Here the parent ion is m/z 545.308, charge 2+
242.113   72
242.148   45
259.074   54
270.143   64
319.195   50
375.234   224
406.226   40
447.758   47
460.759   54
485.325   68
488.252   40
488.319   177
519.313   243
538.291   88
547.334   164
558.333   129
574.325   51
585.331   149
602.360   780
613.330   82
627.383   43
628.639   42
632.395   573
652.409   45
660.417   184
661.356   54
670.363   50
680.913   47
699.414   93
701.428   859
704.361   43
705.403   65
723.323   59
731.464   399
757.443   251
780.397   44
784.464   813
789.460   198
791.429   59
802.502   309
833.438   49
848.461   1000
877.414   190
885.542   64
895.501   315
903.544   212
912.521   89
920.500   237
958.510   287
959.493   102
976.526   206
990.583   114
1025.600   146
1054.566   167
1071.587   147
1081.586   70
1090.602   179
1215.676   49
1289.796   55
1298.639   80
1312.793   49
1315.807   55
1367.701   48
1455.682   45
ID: LQM[Oxidation]VNISLR (0.99)
Modified residues: oxidation on M3; Monoisotopic mass: 1088.6012 Da; Backbone bonds with an ion: 6 of 8; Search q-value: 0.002; Taxon: Mus musculus; Neutral mass: 1088.601 Da; Peptide ends: one end was not made by the enzyme; Order not fixed by the main ion series: S7-R9
Fragment assignments:
242.148,b2
375.234,y3
488.252,b4
488.319,y4
585.331,y5-NH3
602.360,y5
701.428,y6
784.464,y7-CH4SO
848.461,y7
912.521,y8-CH4SO
958.510,y8-H2O
959.493,y8-NH3
976.526,y8

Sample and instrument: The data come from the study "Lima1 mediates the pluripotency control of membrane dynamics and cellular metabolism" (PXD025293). Sample source (organism): Mus musculus. Conditions of this sample: treatment: proximity-dependent biotinylation of Lima1 interactors; extract: anti-biotin antibody enrichment of biotinylated peptides. Proteins were subjected to digestion with trypsin. Acquired on timsTOF Pro. Multiply charged fragments may be listed at their singly charged m/z, since the data were charge-deconvoluted.